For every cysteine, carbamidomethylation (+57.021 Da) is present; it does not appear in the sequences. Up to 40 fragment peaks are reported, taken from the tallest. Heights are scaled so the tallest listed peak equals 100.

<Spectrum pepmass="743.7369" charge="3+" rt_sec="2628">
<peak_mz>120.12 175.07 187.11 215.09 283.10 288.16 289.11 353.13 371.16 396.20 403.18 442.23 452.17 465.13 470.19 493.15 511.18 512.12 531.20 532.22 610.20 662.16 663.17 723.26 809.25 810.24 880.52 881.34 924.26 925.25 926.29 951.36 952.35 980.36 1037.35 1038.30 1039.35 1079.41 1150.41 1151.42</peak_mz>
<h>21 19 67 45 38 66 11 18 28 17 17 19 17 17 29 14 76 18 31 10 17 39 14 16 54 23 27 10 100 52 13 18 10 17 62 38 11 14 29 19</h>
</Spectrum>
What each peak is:
175.07: y1 +R
288.16: y2 +L
403.18: y3 +D
531.20: y4 +Q
662.16: y5 +M
809.25: y6 +F
924.26: y7 +D
1037.35: y8 +L
1150.41: y9 +L
880.52: y15++
215.09: b2 +TL
371.16: b4 +VG
470.19: b5 +V
980.36: b10
1079.41: b11 +V
353.13: b4-H2O
452.17: b5-H2O
187.11: a2
442.23: a5
120.12: Imm-F
532.22: y4 iso1
663.17: y5 iso1
810.24: y6 iso1
925.25: y7 iso1
1038.30: y8 iso1
1151.42: y9 iso1
Leading candidate: TLVGVPGQLDVLLDFMQDLR
Confidence in the match: 99%
Lower-ranked matches: none in contention
Elemental formula: C100H165N25O30S | Precursor error: +0.6 ppm | Cleavages seen: 13 of 19 | Protein match: Integrator complex subunit 7 (defl, Q9VT41) | Position in protein: 247-266 | Order not shown by the fragments: T1-L2, V3-G4, P6-D10

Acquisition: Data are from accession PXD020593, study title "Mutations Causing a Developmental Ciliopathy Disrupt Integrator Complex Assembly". Organisms in this study: Drosophila melanogaster and Homo sapiens. Digestion was done with trypsin. Mass spectrometer: Orbitrap Fusion. Fragment m/z values are accurate only to about 0.5.